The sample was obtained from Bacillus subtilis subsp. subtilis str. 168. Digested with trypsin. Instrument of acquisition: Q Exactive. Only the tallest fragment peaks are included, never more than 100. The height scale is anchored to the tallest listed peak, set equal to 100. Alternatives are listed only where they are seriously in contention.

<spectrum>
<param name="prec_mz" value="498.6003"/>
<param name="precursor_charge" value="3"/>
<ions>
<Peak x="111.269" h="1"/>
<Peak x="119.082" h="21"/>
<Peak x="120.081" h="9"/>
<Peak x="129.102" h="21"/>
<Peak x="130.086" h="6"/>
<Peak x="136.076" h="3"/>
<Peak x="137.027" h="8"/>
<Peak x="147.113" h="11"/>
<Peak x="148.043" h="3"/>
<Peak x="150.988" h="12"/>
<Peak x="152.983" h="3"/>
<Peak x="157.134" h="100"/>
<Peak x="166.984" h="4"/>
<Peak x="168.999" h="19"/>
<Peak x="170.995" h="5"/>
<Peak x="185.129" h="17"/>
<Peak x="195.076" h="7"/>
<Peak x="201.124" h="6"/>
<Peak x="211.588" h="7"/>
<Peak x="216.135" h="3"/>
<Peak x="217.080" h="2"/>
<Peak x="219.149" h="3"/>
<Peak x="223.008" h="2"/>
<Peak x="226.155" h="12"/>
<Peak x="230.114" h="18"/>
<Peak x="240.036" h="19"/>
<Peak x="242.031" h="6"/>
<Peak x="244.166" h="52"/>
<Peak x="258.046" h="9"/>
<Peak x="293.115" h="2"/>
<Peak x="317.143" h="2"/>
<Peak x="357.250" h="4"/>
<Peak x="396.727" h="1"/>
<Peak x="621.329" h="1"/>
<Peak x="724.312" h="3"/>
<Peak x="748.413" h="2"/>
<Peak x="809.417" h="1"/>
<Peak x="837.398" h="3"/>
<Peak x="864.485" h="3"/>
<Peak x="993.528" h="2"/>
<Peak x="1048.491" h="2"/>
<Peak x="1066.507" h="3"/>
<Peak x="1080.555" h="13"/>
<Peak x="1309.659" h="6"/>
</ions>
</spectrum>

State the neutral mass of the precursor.
The value is 1492.779 Da, the product of (m/z − 1.00728) and 3.

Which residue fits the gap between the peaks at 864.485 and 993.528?
Gap 129.043: glutamate (E), residue mass 129.043.

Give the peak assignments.
129.102 -> y1-H2O, 130.086 -> y1-NH3, 136.076 -> Imm-Y, 147.113 -> y1, 157.134 -> a2, 185.129 -> b2, 216.135 -> SK internal, 217.080 -> SE internal, 226.155 -> y2-H2O, 230.114 -> TQ internal, 244.166 -> y2, 293.115 -> YE internal, 317.143 -> TQS internal, 357.250 -> y3, 864.485 -> y7, 993.528 -> y8, 1080.555 -> y9, 1309.659 -> y11

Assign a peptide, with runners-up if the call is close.
AITQSESKYEIPK
Conf.: very high
Could also be: nothing close

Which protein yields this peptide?
Uncharacterized membrane protein YmfM (ymfM, O31771), residues 130 to 142; number of other genes with the same peptide: 1.